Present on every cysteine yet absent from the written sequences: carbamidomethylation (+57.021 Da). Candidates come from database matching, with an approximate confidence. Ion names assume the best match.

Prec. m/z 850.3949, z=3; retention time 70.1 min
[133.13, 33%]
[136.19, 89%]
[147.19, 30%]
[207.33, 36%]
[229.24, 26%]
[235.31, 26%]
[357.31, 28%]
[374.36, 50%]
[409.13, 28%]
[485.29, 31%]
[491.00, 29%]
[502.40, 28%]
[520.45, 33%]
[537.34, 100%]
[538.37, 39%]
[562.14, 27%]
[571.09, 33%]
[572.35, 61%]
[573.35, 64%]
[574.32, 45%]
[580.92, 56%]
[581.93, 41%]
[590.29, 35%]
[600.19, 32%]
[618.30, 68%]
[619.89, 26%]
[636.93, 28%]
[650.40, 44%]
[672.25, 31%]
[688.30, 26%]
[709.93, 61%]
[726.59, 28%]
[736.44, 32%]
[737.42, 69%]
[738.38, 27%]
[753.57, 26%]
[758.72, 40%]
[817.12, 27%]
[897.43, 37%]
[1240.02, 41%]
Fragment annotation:
- y1, 147.19
- y3, 374.36
- y4, 537.34
- y5, 650.40
- y6, 737.42
- y7, 897.43
- b2, 235.31
- b6, 590.29
- b11++, 571.09
- y3-NH3, 357.31
- immonium Y, 136.19
- y4 isotope, 538.37
- y6 isotope, 738.38
Proposed sequence: YAPSGNYVACGGLDNICSIYNLK
P(correct): 90%
Calculated monoisotopic mass: 2548.1726 Da; Explained intensity: 38%; Bond coverage: 9 of 22; Peptide ends: one end was not made by the enzyme; Order not fixed by the main ion series: Y1-A2, P3-N6, Y7-G11, G12-I16, N21-L22

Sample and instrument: Species in the dataset: Homo sapiens and Mus musculus. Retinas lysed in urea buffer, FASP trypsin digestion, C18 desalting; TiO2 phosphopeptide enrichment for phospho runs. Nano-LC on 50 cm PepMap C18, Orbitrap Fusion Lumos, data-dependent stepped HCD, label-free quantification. The sample: genotype: Abca4-/-Rdh8-/- double knockout; material: retina. For digestion, trypsin was used. Acquisition: HCD on Orbitrap Fusion Lumos. Fragments were measured at unit resolution, so match them within 0.5 m/z.